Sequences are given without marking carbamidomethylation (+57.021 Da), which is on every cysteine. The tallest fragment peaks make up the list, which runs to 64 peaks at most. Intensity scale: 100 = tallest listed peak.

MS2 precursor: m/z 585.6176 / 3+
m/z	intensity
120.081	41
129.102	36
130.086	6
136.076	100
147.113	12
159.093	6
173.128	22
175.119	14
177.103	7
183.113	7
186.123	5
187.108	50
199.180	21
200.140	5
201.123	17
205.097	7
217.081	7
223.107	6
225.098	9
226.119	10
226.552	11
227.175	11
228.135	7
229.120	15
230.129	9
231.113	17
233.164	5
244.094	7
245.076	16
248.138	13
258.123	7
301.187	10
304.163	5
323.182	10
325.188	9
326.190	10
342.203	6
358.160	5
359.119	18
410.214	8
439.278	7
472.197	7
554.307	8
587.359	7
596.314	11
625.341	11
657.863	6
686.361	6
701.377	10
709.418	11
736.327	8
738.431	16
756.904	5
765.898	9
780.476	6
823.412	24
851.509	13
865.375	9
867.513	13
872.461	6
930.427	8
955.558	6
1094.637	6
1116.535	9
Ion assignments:
187.108	y2 +PA
596.314	y6
872.461	y8 +YL
1116.535	y10 +DE
258.123	b2-H2O
736.327	b6-H2O
865.375	b7-H2O
248.138	a2
323.182	internal HGK
358.160	internal IDE
410.214	internal SHGK
120.081	F immonium
136.076	Y immonium
Interpretation: QFYSIDEYLSHGKPA
Probability: 65%
Neutral mass: 1753.831 Da

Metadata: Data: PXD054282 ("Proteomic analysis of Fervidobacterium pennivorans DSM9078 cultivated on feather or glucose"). The sample was sourced from Fervidobacterium pennivorans DSM 9078. Sample conditions: strain: DSM 9078; genome: CP003260. Proteins were cut into peptides with trypsin. The experiment used Orbitrap Exploris 480 as its mass spectrometer.